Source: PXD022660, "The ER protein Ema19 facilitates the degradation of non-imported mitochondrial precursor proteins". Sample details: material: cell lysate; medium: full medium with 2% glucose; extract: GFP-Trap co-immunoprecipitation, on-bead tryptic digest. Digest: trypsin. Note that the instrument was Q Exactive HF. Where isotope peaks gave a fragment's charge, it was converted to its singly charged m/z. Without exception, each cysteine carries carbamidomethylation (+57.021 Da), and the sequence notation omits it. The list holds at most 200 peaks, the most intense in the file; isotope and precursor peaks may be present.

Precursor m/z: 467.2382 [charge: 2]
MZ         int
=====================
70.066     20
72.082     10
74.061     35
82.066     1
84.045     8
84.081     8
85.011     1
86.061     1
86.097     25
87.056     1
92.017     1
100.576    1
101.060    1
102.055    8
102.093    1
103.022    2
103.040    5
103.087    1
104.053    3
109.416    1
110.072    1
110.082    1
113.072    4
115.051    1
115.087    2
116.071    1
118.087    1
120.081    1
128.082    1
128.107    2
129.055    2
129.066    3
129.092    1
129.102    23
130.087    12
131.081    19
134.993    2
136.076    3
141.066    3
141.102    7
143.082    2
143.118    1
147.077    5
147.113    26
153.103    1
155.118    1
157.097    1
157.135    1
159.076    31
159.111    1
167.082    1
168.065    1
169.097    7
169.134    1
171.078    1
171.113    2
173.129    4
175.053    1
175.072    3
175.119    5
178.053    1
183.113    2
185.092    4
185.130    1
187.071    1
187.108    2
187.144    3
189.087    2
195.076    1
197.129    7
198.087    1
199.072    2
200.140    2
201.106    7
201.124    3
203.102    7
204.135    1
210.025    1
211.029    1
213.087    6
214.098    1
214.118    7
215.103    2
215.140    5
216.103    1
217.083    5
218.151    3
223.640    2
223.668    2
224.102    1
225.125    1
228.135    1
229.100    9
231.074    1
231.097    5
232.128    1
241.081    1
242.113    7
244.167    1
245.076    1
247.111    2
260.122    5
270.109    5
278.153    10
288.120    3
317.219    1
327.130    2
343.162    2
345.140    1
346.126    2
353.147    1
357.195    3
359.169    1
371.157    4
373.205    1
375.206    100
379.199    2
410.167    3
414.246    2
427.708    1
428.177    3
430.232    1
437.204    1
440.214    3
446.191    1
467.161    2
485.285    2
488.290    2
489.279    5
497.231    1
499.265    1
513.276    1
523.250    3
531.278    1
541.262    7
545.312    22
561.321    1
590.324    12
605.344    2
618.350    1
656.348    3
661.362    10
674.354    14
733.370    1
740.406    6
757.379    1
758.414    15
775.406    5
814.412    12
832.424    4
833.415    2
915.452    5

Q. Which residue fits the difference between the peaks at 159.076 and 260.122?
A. Peak-to-peak difference 101.046; matches threonine (T), residue mass 101.048.

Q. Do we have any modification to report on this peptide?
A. The answer is no.

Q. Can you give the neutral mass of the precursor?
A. The calculation (m/z − 1.00728) × 2 returns 932.462 Da.

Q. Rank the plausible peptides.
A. TGTEGIPMK (high)

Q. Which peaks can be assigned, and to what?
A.
| m/z | ion |
|---|---|
| 70.066 | immonium P |
| 74.061 | a1 |
| 84.045 | immonium E-H2O |
| 84.081 | immonium K-NH3 |
| 86.097 | immonium L/I |
| 102.055 | immonium E |
| 104.053 | immonium M |
| 129.102 | y1-H2O |
| 130.087 | y1-NH3 |
| 131.081 | a2 |
| 141.066 | b2-H2O |
| 143.118 | int. GI-CO |
| 147.113 | y1 |
| 159.076 | b2 |
| 171.113 | int. GI |
| 187.071 | int. EG |
| 201.106 | int. PM-CO |
| 203.102 | int. TE-CO |
| 213.087 | int. TE-H2O |
| 229.100 | int. PM |
| 231.097 | int. TE |
| 232.128 | a3 |
| 242.113 | b3-H2O |
| 260.122 | b3 |
| 270.109 | int. GTE-H2O |
| 278.153 | y2 |
| 288.120 | int. GTE |
| 345.140 | int. GTEG |
| 357.195 | y3-H2O |
| 371.157 | b4-H2O |
| 375.206 | y3 |
| 379.199 | y7-H2O²⁺ |
| 428.177 | b5-H2O |
| 446.191 | b5 |
| 488.290 | y4 |
| 541.262 | b6-H2O |
| 545.312 | y5 |
| 656.348 | y6-H2O |
| 674.354 | y6 |
| 775.406 | y7 |
| 814.412 | y8-H2O |
| 832.424 | y8 |

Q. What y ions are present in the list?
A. y1, y2, y3, y4, y5, y6, y7 and y8.